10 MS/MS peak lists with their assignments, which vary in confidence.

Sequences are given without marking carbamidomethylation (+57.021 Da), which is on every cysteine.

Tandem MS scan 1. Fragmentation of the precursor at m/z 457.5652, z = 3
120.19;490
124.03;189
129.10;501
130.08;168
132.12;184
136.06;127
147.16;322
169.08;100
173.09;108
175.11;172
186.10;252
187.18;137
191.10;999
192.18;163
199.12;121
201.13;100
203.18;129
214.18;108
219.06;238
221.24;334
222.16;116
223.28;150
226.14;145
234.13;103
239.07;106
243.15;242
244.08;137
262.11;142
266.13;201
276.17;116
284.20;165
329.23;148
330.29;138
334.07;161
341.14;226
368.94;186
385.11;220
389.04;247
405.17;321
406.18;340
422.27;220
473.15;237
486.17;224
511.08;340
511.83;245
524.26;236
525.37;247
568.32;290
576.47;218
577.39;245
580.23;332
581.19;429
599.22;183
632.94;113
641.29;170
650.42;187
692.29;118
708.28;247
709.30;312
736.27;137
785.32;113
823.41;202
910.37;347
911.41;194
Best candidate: AFNQSSHLTTHK, probability 99%
PTMs: none | Theoretical neutral mass: 1369.6739 Da
Matched peaks: 147.16 (y1) | 284.20 (y2) | 385.11 (y3) | 486.17 (y4) | 599.22 (y5) | 736.27 (y6) | 368.94 (y6++) | 823.41 (y7) | 910.37 (y8) | 650.42 (y11++) | 219.06 (b2) | 129.10 (y1-H2O) | 266.13 (y2-H2O) | 201.13 (b2-H2O) | 191.10 (a2) | 120.19 (immonium F) | 911.41 (y8 isotope)

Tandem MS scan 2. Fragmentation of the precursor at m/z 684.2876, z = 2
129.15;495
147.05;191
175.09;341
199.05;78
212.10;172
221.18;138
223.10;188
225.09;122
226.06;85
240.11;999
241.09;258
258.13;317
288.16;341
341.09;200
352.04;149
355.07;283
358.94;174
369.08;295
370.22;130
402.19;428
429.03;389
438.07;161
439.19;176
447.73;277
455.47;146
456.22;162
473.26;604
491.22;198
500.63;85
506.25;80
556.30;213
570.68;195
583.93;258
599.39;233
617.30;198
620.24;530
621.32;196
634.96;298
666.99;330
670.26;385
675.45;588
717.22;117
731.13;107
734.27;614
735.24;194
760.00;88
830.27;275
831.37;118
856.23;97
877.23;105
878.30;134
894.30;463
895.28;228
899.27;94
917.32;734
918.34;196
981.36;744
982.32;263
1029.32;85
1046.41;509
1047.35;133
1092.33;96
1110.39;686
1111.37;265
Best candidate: EQESCNM[Oxidation]ANIR, probability 99%
PTMs: oxidation on M7 | Theoretical neutral mass: 1366.5605 Da
Matched peaks: 175.09 (y1) | 288.16 (y2) | 402.19 (y3) | 473.26 (y4) | 620.24 (y5) | 734.27 (y6) | 894.30 (y7) | 447.73 (y7++) | 981.36 (y8) | 491.22 (y8++) | 1110.39 (y9) | 258.13 (b2) | 240.11 (b2-H2O) | 369.08 (b3-H2O) | 731.13 (b6-NH3) | 877.23 (b7-H2O) | 878.30 (b7-NH3) | 456.22 (y4-NH3 or b4-H2O) | 675.45 (precursor-H2O++) | 621.32 (y5 isotope) | 735.24 (y6 isotope) | 982.32 (y8 isotope) | 1111.37 (y9 isotope)

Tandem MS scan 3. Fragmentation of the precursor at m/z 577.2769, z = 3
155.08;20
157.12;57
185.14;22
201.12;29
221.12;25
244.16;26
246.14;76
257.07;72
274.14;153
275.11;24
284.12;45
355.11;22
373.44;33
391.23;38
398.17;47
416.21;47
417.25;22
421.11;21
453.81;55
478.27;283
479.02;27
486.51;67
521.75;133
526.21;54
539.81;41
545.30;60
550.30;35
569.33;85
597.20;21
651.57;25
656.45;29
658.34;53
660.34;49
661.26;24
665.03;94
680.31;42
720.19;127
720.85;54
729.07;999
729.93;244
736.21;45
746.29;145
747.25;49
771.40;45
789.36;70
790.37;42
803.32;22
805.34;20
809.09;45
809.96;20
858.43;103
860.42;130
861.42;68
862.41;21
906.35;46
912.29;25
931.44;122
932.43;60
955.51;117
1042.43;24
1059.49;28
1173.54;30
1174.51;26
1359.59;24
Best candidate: ICPGENQAAEDELRK, probability 99%
PTMs: only the fixed ones | Theoretical neutral mass: 1728.8101 Da
Matched peaks: 416.21 (y3) | 545.30 (y4) | 660.34 (y5) | 789.36 (y6) | 860.42 (y7) | 931.44 (y8) | 1059.49 (y9) | 1173.54 (y10) | 1359.59 (y12) | 680.31 (y12++) | 729.07 (y13++) | 274.14 (b2) | 771.40 (y6-H2O) | 246.14 (a2) | 521.75 (y9-NH3++ or y9-H2O++) | 720.19 (y13-H2O++ or y13-NH3++) | 661.26 (y5 isotope) | 790.37 (y6 isotope) | 861.42 (y7 isotope) | 932.43 (y8 isotope) | 1174.51 (y10 isotope)

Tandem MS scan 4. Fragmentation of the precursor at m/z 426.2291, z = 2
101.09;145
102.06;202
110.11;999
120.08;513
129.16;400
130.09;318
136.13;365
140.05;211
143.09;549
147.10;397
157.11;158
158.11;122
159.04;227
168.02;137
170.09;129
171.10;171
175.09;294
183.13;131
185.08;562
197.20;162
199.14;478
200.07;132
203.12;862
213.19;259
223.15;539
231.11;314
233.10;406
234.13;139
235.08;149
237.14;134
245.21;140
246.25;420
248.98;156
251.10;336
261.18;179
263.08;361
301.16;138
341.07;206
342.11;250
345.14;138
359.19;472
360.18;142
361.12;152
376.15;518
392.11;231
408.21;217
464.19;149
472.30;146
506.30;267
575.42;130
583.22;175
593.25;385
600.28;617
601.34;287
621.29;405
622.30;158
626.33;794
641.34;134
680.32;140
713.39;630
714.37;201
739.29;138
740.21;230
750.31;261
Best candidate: TEDFLVK, probability 99%
PTMs: none | Theoretical neutral mass: 850.4436 Da
Matched peaks: 147.10 (y1) | 246.25 (y2) | 359.19 (y3) | 506.30 (y4) | 621.29 (y5) | 750.31 (y6) | 231.11 (b2) | 129.16 (y1-H2O) | 213.19 (b2-H2O) | 203.12 (a2) | 120.08 (immonium F) | 360.18 (y3 isotope) | 622.30 (y5 isotope)

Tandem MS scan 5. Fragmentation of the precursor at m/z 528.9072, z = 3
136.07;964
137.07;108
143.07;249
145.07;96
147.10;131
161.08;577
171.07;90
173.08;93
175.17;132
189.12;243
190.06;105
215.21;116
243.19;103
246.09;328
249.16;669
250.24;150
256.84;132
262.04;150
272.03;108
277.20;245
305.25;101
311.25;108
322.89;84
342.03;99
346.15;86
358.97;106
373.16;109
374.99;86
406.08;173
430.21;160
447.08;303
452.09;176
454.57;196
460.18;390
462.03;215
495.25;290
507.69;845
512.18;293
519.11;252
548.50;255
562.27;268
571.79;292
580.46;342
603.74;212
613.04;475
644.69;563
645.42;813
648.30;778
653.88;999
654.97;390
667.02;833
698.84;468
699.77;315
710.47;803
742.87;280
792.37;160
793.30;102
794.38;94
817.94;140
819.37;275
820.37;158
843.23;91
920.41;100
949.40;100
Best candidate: TSTAEM[Oxidation]EHGLHEAR, probability 99%
PTMs: oxidation on M6 | Theoretical neutral mass: 1583.6998 Da
Matched peaks: 175.17 (y1) | 246.09 (y2) | 512.18 (y4) | 819.37 (y7) | 548.50 (y9++) | 613.04 (y10++) | 648.30 (y11++) | 698.84 (y12++) | 189.12 (b2) | 452.09 (b8++) | 171.07 (b2-H2O) | 272.03 (b3-H2O) | 161.08 (a2) | 262.04 (a3) | 374.99 (y3 or b7-H2O++) | 495.25 (y4-NH3 or y13+++) | 820.37 (y7 isotope)

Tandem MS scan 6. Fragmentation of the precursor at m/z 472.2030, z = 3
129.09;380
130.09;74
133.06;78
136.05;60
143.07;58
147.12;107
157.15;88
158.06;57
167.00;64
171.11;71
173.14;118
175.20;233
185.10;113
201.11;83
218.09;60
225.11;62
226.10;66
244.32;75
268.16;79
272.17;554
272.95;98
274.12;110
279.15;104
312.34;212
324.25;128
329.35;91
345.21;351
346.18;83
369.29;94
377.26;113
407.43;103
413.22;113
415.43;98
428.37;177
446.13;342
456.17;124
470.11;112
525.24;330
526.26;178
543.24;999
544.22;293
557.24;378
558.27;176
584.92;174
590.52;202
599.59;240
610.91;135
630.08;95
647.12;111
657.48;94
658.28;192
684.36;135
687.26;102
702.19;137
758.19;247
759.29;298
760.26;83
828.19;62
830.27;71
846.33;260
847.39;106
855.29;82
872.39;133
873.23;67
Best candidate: GCDHCQNPTAVR, probability 99%
PTMs: only the fixed ones | Theoretical neutral mass: 1413.5878 Da
Matched peaks: 175.20 (y1) | 274.12 (y2) | 345.21 (y3) | 173.14 (y3++) | 446.13 (y4) | 543.24 (y5) | 272.17 (y5++) | 657.48 (y6) | 329.35 (y6++) | 599.59 (y10++) | 218.09 (b2) | 470.11 (b4) | 630.08 (b5) | 758.19 (b6) | 872.39 (b7) | 157.15 (y1-H2O) | 544.22 (y5 isotope) | 873.23 (b7 isotope)

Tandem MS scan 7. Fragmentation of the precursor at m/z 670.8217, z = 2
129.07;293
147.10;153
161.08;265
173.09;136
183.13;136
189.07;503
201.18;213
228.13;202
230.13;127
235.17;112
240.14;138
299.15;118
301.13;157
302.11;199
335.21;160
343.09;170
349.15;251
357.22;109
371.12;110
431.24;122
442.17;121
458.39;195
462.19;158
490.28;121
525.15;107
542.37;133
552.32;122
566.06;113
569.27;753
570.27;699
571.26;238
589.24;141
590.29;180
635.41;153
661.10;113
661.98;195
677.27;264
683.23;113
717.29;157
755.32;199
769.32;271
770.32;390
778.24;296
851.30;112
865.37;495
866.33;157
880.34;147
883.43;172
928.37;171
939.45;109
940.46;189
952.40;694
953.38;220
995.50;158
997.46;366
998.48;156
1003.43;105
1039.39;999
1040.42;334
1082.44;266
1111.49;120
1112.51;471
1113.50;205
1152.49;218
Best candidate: GMLSSSTSGAISDK, probability 99%
PTMs: none | Theoretical neutral mass: 1339.6289 Da
Matched peaks: 147.10 (y1) | 349.15 (y3) | 462.19 (y4) | 590.29 (y6) | 677.27 (y7) | 778.24 (y8) | 865.37 (y9) | 952.40 (y10) | 1039.39 (y11) | 1152.49 (y12) | 189.07 (b2) | 302.11 (b3) | 129.07 (y1-H2O) | 371.12 (b4-H2O) | 161.08 (a2) | 851.30 (a10) | 661.98 (precursor-H2O++) | 866.33 (y9 isotope) | 953.38 (y10 isotope) | 1040.42 (y11 isotope)

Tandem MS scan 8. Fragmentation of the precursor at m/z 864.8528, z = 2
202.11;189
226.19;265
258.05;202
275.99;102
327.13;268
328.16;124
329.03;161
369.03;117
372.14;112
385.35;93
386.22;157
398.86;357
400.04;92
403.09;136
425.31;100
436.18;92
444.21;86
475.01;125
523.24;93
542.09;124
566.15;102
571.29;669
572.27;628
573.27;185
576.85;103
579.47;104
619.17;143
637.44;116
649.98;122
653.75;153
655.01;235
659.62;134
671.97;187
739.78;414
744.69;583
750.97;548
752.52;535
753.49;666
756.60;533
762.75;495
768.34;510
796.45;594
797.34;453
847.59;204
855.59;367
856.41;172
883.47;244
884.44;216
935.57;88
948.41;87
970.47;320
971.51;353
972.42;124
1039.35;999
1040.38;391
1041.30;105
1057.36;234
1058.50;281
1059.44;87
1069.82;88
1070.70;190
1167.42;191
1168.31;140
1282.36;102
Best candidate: NSSTGDGAPSSACTSDSK, probability 90%
PTMs: only the fixed ones | Theoretical neutral mass: 1727.6904 Da
Matched peaks: 436.18 (y4) | 768.34 (y7) | 1039.35 (y10) | 1167.42 (y12) | 1282.36 (y13) | 202.11 (b2) | 619.17 (b7) | 372.14 (b4-H2O) | 1040.38 (y10 isotope) | 1168.31 (y12 isotope)

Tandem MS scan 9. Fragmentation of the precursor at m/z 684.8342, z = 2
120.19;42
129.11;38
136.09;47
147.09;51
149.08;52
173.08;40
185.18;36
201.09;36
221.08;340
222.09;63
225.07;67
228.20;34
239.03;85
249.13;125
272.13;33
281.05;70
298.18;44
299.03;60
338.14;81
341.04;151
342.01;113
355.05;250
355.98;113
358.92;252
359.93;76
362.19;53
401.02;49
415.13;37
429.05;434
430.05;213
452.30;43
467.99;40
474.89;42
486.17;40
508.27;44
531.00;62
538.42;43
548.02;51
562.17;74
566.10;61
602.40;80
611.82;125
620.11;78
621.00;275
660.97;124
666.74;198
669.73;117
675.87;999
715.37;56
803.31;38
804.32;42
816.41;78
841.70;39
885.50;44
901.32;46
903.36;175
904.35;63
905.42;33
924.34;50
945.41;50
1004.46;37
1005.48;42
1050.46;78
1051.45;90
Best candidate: not identified

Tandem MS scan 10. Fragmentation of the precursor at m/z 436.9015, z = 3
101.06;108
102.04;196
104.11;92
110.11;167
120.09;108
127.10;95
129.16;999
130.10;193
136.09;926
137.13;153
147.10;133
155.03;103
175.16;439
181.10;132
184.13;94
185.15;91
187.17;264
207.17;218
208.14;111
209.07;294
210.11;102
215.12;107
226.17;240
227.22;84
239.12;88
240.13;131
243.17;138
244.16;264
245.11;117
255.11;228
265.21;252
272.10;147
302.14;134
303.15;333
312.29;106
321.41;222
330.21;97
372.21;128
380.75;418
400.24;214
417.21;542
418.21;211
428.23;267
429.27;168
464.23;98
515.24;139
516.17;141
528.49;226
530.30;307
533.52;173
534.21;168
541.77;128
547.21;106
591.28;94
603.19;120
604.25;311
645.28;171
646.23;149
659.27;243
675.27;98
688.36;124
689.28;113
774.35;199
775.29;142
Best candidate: unidentified

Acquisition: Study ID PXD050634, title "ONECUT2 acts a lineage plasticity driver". This sample is of Homo sapiens origin. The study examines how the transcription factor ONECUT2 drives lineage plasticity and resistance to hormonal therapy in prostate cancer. Protease used: trypsin. Recorded on Orbitrap Fusion Lumos. Fragment tolerance: 0.5 m/z.